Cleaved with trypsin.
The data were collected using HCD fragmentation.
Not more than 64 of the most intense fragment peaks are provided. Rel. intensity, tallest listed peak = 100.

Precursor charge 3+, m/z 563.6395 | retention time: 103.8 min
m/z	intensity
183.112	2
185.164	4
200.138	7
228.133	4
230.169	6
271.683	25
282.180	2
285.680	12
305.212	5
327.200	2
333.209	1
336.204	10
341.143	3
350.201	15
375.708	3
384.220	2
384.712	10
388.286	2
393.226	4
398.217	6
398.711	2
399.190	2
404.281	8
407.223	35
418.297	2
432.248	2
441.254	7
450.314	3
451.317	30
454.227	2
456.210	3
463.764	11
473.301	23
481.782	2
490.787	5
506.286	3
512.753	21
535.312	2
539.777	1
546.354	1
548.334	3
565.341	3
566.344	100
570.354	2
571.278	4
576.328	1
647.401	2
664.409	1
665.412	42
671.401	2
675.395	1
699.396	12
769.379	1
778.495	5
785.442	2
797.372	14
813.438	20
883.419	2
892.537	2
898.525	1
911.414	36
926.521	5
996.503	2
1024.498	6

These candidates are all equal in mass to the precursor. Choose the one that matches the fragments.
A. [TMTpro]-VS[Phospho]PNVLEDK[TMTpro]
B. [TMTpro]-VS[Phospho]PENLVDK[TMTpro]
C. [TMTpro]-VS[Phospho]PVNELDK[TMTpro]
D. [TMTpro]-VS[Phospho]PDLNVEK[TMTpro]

B
Count the b and y ions that match: 4 for A, 11 for B, 4 for C and 3 for D.

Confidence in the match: 0.99
Fragment annotation:
200.138  int. NL-CO
228.133  int. NL
305.212  whole tag
327.200  int. NLV
333.209  y3 2+
341.143  int. PEN
404.281  b1
451.317  y1
454.227  int. PENL
473.301  b2-H3PO4
548.334  y2-H2O
566.344  y2
570.354  b3-H3PO4
571.278  b2
647.401  y3-H2O
665.412  y3
699.396  b4-H3PO4
769.379  a4
778.495  y4
797.372  b4
813.438  b5-H3PO4
883.419  a5
892.537  y5
911.414  b5
926.521  b6-H3PO4
996.503  a6
1024.498  b6